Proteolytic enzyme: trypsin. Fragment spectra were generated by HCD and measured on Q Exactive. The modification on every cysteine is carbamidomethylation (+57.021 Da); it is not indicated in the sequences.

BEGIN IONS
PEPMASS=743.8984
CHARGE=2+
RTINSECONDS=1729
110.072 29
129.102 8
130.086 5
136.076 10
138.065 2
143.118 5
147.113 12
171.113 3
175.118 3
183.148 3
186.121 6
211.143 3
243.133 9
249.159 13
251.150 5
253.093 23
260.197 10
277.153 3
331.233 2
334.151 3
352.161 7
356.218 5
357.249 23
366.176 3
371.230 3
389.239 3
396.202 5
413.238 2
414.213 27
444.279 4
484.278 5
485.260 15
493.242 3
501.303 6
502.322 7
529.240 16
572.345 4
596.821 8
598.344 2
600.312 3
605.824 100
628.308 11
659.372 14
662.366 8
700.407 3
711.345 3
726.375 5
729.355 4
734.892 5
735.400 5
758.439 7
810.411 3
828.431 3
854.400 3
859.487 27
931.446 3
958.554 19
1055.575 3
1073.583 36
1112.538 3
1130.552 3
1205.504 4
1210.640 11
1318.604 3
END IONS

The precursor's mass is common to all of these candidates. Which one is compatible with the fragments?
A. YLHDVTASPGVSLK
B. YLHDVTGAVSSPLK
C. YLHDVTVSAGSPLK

Candidate C. Series b and y, matched ions: 14 for A, 17 for B and 21 for C.

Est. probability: 99%
Fragment matches:
* 110.072 = immonium H
* 129.102 = y1-H2O
* 130.086 = y1-NH3
* 136.076 = immonium Y
* 147.113 = y1
* 183.148 = internal PL-CO
* 211.143 = internal PL
* 249.159 = a2
* 251.150 = internal LH
* 253.093 = internal HD
* 260.197 = y2
* 277.153 = b2
* 352.161 = internal HDV
* 357.249 = y3
* 366.176 = internal LHD
* 396.202 = b3-H2O
* 414.213 = b3
* 444.279 = y4
* 484.278 = y5-NH3
* 501.303 = y5
* 529.240 = b4
* 572.345 = y6
* 596.821 = y12-H2O 2+
* 600.312 = a5
* 605.824 = y12 2+
* 628.308 = b5
* 659.372 = y7
* 662.366 = y13 2+
* 711.345 = b6-H2O
* 729.355 = b6
* 734.892 = parent-H2O 2+
* 735.400 = parent-H2O 2+ iso1
* 758.439 = y8
* 810.411 = b7-H2O
* 828.431 = b7
* 859.487 = y9
* 958.554 = y10
* 1055.575 = y11-H2O
* 1073.583 = y11
* 1112.538 = b11-H2O
* 1130.552 = b11
* 1210.640 = y12